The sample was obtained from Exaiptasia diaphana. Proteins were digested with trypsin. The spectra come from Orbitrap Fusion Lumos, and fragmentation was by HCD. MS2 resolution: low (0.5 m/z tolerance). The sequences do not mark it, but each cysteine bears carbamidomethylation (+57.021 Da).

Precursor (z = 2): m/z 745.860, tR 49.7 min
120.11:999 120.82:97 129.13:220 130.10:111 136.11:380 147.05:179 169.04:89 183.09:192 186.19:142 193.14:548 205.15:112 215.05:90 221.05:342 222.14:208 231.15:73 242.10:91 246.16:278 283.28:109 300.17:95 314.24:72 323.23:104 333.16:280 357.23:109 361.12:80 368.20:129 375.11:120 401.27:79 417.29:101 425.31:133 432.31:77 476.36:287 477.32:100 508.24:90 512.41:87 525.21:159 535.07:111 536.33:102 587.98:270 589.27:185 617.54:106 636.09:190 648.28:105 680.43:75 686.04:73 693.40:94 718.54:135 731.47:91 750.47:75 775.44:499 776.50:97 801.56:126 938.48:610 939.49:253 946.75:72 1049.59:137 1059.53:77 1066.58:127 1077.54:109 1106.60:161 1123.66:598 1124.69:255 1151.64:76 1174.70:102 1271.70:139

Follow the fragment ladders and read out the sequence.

Neutral precursor mass: 1489.705 Da, from m/z 745.860 at charge 2+.

y ions in order from the C-terminus, measured from water plus a proton (19.018):
y1 147.05: +128.03 = K/Q
y2 246.16: +99.11 = V
y3 375.11: +128.95 = E
y4 476.36: +101.25 = T
y5 589.27: +112.91 = L/I
y6 718.54: +129.27 = E
y7 775.44: +56.90 = G
y8 938.48: +163.04 = Y
y9 1066.58: +128.10 = K/Q
y10 1123.66: +57.08 = G
Last y -> MH+ (whole peptide): 367.05 = a gap (residues unknown)

Stepping through the b ions from the N-terminus, beginning from a proton (1.007):
b2 221.05: +220.04 = a mass that would fit G + Y
b3 368.20: +147.15 = F
b4 425.31: +57.11 = G

Sequence with mass gaps: [220.04]FG(K/Q)YGELTEV(K/Q). I and L are not distinguished.

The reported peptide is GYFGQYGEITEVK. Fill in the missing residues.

Gap 220.04 -> GY (220.085)
The whole peptide comes to 1489.709 Da, against 1489.705 measured.

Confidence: 99%
Peaks accounted for: imm(F) = 120.11, y1-H2O = 129.13, imm(Y) = 136.11, y1 = 147.05, a2 = 193.14, b2 = 221.05, y2 = 246.16, y3-H2O = 357.23, b3 = 368.20, y3 = 375.11, b4 = 425.31, y4 = 476.36, y4 13C = 477.32, a5 = 525.21, b5-NH3 = 536.33, y5 = 589.27, y11(2+) = 636.09, y6 = 718.54, y7 = 775.44, y7 13C = 776.50, y8 = 938.48, y8 13C = 939.49, y9-NH3 = 1049.59, y9 = 1066.58, y10-NH3 = 1106.60, y10 = 1123.66, y10 13C = 1124.69